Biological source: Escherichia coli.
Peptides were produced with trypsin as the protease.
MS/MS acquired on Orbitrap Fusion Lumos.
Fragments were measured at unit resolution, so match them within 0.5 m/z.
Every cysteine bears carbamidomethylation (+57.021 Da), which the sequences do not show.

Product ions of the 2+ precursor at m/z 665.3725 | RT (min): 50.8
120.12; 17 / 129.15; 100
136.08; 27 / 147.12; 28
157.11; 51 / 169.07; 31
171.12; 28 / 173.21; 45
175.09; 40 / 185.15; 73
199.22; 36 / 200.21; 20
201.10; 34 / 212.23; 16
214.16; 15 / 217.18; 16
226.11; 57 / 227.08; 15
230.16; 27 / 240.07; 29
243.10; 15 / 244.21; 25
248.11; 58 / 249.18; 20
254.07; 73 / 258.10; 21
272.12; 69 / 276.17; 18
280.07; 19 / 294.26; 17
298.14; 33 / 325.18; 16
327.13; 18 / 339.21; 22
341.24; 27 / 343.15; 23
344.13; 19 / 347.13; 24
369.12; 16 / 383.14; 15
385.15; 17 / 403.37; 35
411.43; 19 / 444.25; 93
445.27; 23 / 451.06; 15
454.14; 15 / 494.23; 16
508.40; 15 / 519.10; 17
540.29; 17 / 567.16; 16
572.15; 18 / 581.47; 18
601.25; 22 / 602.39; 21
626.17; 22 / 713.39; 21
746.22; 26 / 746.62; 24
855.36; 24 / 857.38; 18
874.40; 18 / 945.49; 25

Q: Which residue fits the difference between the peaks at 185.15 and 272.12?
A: Gap: 86.97 | Match: serine (S) | Residue mass: 87.03

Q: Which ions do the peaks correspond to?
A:
y1 +K: 147.12
y2 +T: 248.11
y3 +V: 347.13
y4 +P: 444.25
y8: 746.22
y9 +Q: 874.40
y10 +A: 945.49
b2 +LA: 185.15
b3 +S: 272.12
b4 +L: 385.15
y1-H2O: 129.15
y2-H2O: 230.16
y9-NH3: 857.38
b3-H2O: 254.07
a2: 157.11
a3: 244.21
y4 M+1: 445.27

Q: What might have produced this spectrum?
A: LASLAQSSGAPVTK (0.99)

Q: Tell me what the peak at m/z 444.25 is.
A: m/z 444.25, ion y4, the last 4 residues (PVTK), charge 1+.

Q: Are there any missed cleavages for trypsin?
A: No missed sites.

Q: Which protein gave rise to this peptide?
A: ATP-dependent DNA helicase DinG (dinG, Q8X7X9), residues 405 to 418.

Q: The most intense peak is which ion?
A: m/z 129.15, ion y1-H2O, the last residue (K), charge 1+ after loss of water.